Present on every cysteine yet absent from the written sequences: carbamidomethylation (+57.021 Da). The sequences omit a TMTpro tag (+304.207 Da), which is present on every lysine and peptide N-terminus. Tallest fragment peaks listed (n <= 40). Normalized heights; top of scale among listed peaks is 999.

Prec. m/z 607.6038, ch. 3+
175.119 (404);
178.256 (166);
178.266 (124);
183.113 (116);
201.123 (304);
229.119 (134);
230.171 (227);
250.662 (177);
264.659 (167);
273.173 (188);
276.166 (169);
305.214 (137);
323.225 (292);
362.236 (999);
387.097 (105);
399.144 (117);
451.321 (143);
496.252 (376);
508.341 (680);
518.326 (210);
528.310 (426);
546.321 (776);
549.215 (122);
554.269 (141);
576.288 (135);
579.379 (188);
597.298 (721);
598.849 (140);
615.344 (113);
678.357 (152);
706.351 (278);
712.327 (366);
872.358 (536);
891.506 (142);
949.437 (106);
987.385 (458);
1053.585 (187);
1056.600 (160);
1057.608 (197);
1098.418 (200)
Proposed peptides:
- GPSCQDCDTGYTR - firm
Modifications: only the fixed ones; Chemical formula: C66[13C]7H114N20[15N]2O28S2; Theoretical neutral mass: 1819.7790 Da; Precursor mass error: +5.8 ppm; Bonds covered: 10 of 12; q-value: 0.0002; Protein: Basement membrane-specific heparan sulfate proteoglycan core protein (Hspg2, Q05793); Location: 1134-1146
Fragment annotation:
175.119 (404) y1;
178.256 (166) ?;
178.266 (124) ?;
183.113 (116) ?;
201.123 (304) ?;
229.119 (134) ?;
230.171 (227) ?;
250.662 (177) ?;
264.659 (167) ?;
273.173 (188) ?;
276.166 (169) y2;
305.214 (137) tag ion;
323.225 (292) ?;
362.236 (999) b1;
387.097 (105) ?;
399.144 (117) ?;
451.321 (143) ?;
496.252 (376) y4;
508.341 (680) ?;
518.326 (210) a3;
528.310 (426) b3-18;
546.321 (776) b3;
549.215 (122) y9-18(2+);
554.269 (141) ?;
576.288 (135) ?;
579.379 (188) ?;
597.298 (721) y5;
598.849 (140) ?;
615.344 (113) ?;
678.357 (152) a4;
706.351 (278) b4;
712.327 (366) y6;
872.358 (536) y7;
891.506 (142) ?;
949.437 (106) b6;
987.385 (458) y8;
1053.585 (187) ?;
1056.600 (160) ?;
1057.608 (197) ?;
1098.418 (200) y9-17

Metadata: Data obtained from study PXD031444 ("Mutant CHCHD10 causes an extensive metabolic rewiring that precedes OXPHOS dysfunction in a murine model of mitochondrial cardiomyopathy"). The material is from Mus musculus. Sample details: material: heart. enzyme=trypsin. Mass spectrometer: Orbitrap Fusion Lumos. Fragmentation method: HCD.